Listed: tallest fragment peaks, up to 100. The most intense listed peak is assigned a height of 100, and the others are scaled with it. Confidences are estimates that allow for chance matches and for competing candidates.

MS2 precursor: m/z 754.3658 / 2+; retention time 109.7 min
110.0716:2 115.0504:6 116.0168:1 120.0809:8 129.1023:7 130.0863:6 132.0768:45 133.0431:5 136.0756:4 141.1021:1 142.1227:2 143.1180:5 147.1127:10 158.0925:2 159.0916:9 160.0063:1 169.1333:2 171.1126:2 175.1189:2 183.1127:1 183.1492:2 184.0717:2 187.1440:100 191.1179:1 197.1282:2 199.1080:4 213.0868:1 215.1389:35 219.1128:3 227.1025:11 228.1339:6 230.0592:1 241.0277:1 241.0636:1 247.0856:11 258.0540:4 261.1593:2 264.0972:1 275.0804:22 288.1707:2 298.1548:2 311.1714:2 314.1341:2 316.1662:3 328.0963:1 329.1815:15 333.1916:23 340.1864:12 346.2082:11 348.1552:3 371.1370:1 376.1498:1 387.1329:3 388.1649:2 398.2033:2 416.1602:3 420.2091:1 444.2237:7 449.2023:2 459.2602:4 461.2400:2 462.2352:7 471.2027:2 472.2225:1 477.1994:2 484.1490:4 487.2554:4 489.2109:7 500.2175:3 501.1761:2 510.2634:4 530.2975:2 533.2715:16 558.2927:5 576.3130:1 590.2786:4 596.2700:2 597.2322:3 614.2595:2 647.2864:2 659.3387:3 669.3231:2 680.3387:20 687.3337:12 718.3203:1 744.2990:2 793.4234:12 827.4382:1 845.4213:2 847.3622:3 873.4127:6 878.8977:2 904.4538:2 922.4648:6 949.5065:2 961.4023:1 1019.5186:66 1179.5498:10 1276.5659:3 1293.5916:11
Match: TLNC(+57.02)PELFAEWK
Match confidence: 99%
Elemental formula: C69H102N16O20S | Calculated mass: 1506.7177 Da | Matched intensity: 75% | Cleavages seen: 10 of 11 | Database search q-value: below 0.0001 | Observed mass: 1506.717 Da | Stretches of unproven order: T1-L2
Ions assigned: 147.1127 is y1; 333.1916 is y2; 462.2352 is y3; 533.2715 is y4; 680.3387 is y5; 793.4234 is y6; 922.4648 is y7; 1019.5186 is y8; 510.2634 is y8++; 1179.5498 is y9; 590.2786 is y9++; 1293.5916 is y10; 215.1389 is b2; 329.1815 is b3; 489.2109 is b4; 129.1023 is y1-H2O; 130.0863 is y1-NH3; 316.1662 is y2-NH3; 444.2237 is y3-H2O; 904.4538 is y7-H2O; 1276.5659 is y10-NH3; 197.1282 is b2-H2O; 311.1714 is b3-H2O; 471.2027 is b4-H2O; 187.1440 is a2; 191.1179 is FA-CO internal; 199.1080 is PE-CO internal; 219.1128 is FA internal; 227.1025 is PE internal; 228.1339 is LN internal; 247.0856 is NC(+57.02)-CO internal; 261.1593 is LF internal; 275.0804 is NC(+57.02) internal; 340.1864 is PEL internal; 348.1552 is FAE internal; 387.1329 is C(+57.02)PE internal; 388.1649 is LNC(+57.02) internal; 461.2400 is ELFA internal; 487.2554 is PELF internal; 500.2175 is C(+57.02)PEL internal; 501.1761 is NC(+57.02)PE internal; 558.2927 is PELFA internal; 687.3337 is PELFAE internal; 120.0809 is immonium F; 133.0431 is immonium C(cam); 159.0916 is immonium W

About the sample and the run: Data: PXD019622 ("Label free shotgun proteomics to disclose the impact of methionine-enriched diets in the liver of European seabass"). The sample derives from Dicentrarchus labrax. Digestion protease: trypsin. The instrument was Q Exactive.